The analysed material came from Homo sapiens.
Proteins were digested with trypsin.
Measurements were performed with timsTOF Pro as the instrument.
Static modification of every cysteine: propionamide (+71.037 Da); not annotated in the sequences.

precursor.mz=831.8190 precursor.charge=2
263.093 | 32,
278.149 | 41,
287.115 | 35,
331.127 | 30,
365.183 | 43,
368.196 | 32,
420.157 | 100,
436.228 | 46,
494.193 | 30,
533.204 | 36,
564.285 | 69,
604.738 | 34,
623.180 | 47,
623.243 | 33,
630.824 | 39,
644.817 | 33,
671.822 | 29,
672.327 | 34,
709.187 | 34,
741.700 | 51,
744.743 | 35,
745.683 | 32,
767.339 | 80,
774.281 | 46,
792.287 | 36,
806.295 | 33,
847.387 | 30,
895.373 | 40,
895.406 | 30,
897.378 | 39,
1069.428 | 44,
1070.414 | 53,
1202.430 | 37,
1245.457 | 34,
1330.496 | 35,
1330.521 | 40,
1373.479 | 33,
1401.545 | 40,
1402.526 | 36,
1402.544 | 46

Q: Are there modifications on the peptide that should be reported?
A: No modifications to list.

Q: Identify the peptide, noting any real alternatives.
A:
1) CSASCCEDSQASMK - 99%

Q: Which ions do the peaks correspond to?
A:
278.149 → y2
365.183 → y3
436.228 → y4
564.285 → y5
895.373 → y8
1069.428 → y9
1330.496 → y11
1401.545 → y12
420.157 → b4
331.127 → DSQ internal
1402.544 → y12+i

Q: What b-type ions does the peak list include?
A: b4.

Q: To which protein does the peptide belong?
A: Protein FAM136A (FAM136A, Q96C01), residues 35 to 48.